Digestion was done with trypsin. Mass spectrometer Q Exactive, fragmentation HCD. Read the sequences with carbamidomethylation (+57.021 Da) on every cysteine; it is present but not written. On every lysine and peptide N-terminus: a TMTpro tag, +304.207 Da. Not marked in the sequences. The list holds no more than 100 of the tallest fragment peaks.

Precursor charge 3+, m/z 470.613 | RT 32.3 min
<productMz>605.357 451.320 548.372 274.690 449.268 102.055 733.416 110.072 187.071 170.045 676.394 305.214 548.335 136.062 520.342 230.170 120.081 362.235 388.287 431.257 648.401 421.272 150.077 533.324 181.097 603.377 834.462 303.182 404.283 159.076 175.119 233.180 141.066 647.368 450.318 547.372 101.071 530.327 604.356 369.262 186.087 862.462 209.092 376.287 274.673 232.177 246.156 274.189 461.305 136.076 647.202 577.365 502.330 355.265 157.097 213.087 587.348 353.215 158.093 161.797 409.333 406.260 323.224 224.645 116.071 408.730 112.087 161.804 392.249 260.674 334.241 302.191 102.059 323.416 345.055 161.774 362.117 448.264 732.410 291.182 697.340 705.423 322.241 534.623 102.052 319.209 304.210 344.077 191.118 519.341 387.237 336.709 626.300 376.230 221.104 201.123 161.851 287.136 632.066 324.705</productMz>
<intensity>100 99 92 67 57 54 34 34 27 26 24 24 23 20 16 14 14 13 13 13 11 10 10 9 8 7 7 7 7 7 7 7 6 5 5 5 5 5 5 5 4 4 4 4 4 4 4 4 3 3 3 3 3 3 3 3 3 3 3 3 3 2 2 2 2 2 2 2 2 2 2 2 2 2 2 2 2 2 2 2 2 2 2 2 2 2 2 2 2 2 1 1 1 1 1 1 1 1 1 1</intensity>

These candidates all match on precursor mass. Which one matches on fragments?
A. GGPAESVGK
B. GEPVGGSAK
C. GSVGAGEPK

C. Matched fragment ions of the b and y series: 4 for A, 2 for B and 10 for C.

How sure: very high, 99%
Peak annotations: 451.320 (y1) | 548.372 (y2) | 274.690 (y2²⁺) | 362.235 (b1) | 449.268 (b2) | 548.335 (b3) | 605.357 (b4) | 676.394 (b5) | 733.416 (b6) | 862.462 (b7) | 431.257 (b2-H2O) | 530.327 (b3-H2O) | 587.348 (b4-H2O) | 334.241 (a1) | 421.272 (a2) | 520.342 (a3) | 577.365 (a4) | 648.401 (a5) | 705.423 (a6) | 834.462 (a7) | 157.097 (int. VG) | 159.076 (int. GE-CO) | 186.087 (int. GAG) | 187.071 (int. GE) | 102.055 (immonium E) | 305.214 (whole tag)